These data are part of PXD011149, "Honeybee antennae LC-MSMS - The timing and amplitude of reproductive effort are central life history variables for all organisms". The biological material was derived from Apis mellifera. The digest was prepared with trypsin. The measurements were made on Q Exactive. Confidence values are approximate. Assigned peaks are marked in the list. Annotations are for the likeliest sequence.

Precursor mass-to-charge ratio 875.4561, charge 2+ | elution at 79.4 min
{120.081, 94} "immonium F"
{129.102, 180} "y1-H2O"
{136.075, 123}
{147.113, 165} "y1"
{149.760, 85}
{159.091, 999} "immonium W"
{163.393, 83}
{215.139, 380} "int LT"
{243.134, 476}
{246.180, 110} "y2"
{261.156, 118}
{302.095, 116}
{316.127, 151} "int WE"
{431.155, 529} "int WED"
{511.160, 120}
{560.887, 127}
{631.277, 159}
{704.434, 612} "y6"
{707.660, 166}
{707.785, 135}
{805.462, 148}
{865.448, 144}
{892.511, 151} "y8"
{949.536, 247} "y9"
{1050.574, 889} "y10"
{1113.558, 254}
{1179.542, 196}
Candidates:
* AVWEDVTGSTPLTFVK [highly likely, 90%]
Mods: none
Calculated monoisotopic mass: 1748.8985 Da
Precursor mass error: -0.5 ppm
Bonds covered: 6 of 15
Protein's organism: Apis mellifera
Observed mass: 1748.898 Da
Residues whose order the peaks leave open: A1-V6, S9-T10, P11-F14